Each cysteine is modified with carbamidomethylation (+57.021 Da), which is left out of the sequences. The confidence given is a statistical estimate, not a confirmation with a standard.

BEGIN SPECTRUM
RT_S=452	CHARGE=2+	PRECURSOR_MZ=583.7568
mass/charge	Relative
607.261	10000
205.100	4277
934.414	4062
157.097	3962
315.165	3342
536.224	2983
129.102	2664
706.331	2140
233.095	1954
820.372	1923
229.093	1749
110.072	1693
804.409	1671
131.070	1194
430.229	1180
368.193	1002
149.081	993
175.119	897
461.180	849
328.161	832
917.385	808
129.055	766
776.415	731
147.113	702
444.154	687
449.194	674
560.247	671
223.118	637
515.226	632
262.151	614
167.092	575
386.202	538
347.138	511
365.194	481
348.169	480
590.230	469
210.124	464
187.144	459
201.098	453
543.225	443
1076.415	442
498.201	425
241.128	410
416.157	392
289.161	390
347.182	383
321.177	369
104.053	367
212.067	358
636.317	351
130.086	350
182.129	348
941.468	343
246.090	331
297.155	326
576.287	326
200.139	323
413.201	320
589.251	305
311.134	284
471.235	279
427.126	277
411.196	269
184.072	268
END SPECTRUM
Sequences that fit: {"TMNNVASCNR": 0.99}
Formula: C43H75N17O17S2
Calculated monoisotopic mass: 1165.4968 Da
Explained intensity: 54%
Backbone bonds with an ion: 8 of 9
Protein match: TRAF-type zinc finger domain-containing protein 1 (Trafd1, Q3UDK1)
Location: 454-463
Precursor neutral mass: 1165.499 Da
Peak identities:
| m/z | ion |
|---|---|
| 104.05 | M immonium |
| 175.12 | y1 |
| 201.10 | int(NN-CO) |
| 205.10 | a2 |
| 229.09 | int(NN) |
| 233.10 | b2 |
| 246.09 | int(MN) |
| 289.16 | y2 |
| 328.16 | int(NNV) |
| 347.14 | b3 |
| 444.15 | b4-NH3 |
| 449.19 | y3 |
| 461.18 | b4 |
| 536.22 | y4 |
| 543.23 | b5-NH3 |
| 560.25 | b5 |
| 589.25 | y5-H2O |
| 590.23 | y5-NH3 |
| 607.26 | y5 |
| 706.33 | y6 |
| 820.37 | y7 |
| 917.39 | y8-NH3 |
| 934.41 | y8 |

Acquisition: Derived from Mus musculus. Recorded for this sample: strain: C57BL/6; material: testis lysate; treatment: anti-TSSK2 immunoprecipitation; extract: co-immunoprecipitation on Protein G beads. Enzyme: trypsin. The instrument was Q Exactive HF, and the fragmentation method was HCD.